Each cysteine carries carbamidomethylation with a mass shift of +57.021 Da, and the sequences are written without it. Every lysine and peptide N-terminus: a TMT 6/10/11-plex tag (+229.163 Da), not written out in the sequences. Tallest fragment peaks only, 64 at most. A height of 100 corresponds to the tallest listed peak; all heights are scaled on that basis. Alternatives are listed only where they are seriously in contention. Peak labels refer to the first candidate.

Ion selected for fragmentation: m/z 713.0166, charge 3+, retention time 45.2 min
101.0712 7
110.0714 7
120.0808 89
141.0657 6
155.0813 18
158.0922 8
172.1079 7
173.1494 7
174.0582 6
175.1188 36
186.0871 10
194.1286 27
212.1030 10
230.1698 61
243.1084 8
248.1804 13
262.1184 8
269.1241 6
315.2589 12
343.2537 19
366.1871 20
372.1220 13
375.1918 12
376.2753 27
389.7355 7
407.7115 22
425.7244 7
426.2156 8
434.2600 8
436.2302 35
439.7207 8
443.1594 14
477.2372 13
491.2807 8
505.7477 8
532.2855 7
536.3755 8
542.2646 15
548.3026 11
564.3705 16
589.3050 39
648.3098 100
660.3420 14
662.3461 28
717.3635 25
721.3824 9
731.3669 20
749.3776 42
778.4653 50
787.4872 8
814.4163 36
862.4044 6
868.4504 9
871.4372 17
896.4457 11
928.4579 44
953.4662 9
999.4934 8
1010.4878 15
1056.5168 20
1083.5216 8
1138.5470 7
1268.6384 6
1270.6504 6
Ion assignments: 175.1188: y1, 532.2855: y5, 589.3050: y6, 660.3420: y7, 717.3635: y8, 814.4163: y9, 407.7115: y9^2+, 871.4372: y10, 928.4579: y11, 999.4934: y12, 1056.5168: y13, 434.2600: b2, 491.2807: b3, 548.3026: b4, 662.3461: b5, 749.3776: b6, 896.4457: b7, 953.4662: b8, 1010.4878: b9, 1138.5470: b11, 158.0922: y1-NH3, 731.3669: b6-H2O, 721.3824: a6, 868.4504: a7, 155.0813: int(GP), 186.0871: int(GGA), 212.1030: int(GGP), 243.1084: int(GGAG), 262.1184: int(FGG), 269.1241: int(GGPG), 120.0808: immonium F, 230.1698: whole tag
Hits: {"GFGGNSFGGAGAGGPGAGGSNVR": "99%"}
Modified residues: only the fixed ones | Matched intensity: 57% | Bonds covered: 18 of 22 | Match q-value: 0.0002 | Source protein: Heterogeneous nuclear ribonucleoprotein M (HNRNPM, I3J012) | Observed mass: 2136.028 Da | Residues the ladder does not order: G1-F2, G19-V22

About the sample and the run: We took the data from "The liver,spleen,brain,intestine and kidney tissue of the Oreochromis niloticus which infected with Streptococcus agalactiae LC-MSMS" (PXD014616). Sample from Oreochromis niloticus niloticus. Tissue lysis in urea/SDS, reduction, alkylation, trypsin digestion, TMT labelling, pooling, high-pH reversed-phase fractionation, then nanoLC C18 with Q Exactive MS/MS (m/z 350-1300). Sample conditions: fraction: 10. Enzyme: trypsin. MS instrument: Q Exactive | fragmentation: HCD.